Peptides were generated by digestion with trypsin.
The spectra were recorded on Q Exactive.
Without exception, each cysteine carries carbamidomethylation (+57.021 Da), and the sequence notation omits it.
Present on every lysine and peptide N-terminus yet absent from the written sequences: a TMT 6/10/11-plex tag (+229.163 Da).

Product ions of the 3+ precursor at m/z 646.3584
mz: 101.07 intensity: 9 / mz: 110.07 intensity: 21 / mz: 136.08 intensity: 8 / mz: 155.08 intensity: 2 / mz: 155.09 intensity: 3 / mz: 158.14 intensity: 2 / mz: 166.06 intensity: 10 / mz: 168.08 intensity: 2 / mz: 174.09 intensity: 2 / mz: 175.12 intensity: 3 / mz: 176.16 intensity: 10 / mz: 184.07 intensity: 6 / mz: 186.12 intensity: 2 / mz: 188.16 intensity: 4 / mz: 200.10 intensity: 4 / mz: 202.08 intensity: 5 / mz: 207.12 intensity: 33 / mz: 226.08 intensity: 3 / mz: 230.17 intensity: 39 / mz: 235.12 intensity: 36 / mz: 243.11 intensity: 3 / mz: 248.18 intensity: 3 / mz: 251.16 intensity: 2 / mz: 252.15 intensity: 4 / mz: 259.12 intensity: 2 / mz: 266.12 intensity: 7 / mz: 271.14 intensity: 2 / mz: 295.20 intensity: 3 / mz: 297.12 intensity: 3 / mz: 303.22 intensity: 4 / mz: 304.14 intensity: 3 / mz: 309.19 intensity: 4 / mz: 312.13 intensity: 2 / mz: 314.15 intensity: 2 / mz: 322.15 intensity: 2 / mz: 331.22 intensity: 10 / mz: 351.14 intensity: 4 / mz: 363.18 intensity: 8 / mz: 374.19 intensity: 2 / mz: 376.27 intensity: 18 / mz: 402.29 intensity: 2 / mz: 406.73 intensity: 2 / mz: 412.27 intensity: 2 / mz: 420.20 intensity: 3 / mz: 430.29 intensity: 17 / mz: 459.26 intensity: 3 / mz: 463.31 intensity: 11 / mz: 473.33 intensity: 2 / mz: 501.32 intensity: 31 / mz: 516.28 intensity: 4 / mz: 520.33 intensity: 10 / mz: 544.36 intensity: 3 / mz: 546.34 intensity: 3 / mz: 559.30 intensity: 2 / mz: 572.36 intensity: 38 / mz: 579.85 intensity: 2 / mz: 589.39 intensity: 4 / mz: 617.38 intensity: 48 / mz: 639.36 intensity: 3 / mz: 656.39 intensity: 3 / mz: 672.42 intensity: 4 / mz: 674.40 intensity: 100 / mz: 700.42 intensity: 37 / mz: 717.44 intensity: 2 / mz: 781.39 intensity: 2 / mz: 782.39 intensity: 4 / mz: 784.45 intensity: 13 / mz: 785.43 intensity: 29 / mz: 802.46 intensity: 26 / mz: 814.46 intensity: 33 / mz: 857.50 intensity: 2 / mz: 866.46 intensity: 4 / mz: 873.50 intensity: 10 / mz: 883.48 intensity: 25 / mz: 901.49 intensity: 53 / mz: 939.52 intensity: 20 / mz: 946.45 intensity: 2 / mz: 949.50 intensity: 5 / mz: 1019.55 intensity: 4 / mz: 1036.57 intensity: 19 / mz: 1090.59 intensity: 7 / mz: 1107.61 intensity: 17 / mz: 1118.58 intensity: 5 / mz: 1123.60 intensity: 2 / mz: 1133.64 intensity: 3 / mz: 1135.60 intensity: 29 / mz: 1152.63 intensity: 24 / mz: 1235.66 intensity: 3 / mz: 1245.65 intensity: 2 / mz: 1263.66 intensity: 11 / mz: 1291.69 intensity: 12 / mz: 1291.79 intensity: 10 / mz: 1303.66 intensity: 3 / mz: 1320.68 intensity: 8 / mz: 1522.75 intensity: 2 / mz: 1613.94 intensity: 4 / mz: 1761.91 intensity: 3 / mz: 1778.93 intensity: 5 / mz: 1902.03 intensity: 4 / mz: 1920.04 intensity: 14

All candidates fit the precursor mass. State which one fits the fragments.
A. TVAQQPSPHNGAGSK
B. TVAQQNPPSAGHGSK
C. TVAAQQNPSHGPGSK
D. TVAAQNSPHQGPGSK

D
Count of matched b and y ions: 7 for A, 9 for B, 14 for C and 21 for D.

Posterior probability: 0.99
Labelled peaks: 101.07 [immonium Q] | 110.07 [immonium H] | 155.08 [internal GP] | 174.09 [internal NS-CO] | 184.07 [internal NS-H2O] | 200.10 [internal AQ] | 202.08 [internal NS] | 207.12 [internal PH-CO] | 230.17 [tag ion] | 235.12 [internal PH] | 243.11 [internal QN] | 266.12 [internal HQ] | 271.14 [internal AAQ] | 303.22 [a1] | 304.14 [internal SPH-H2O] | 309.19 [y4^2] | 314.15 [internal AQN] | 322.15 [internal SPH] | 331.22 [b1] | 363.18 [internal PHQ] | 376.27 [y1] | 402.29 [a2] | 412.27 [b2-H2O] | 420.20 [internal PHQG] | 430.29 [b2] | 463.31 [y2] | 473.33 [a3] | 501.32 [b3] | 520.33 [y3] | 544.36 [a4] | 559.30 [b9-H2O^2] | 572.36 [b4] | 617.38 [y4] | 656.39 [y5-H2O] | 672.42 [a5] | 674.40 [y5] | 700.42 [b5] | 781.39 [b14^2] | 784.45 [y6-H2O] | 785.43 [y6-NH3] | 802.46 [y6] | 814.46 [b6] | 873.50 [a7] | 883.48 [b7-H2O] | 901.49 [b7] | 939.52 [y7] | 1019.55 [y8-NH3] | 1036.57 [y8] | 1107.61 [a9] | 1118.58 [b9-NH3] | 1123.60 [y9] | 1135.60 [b9] | 1235.66 [a10] | 1245.65 [b10-H2O] | 1263.66 [b10] | 1303.66 [b11-NH3] | 1320.68 [b11]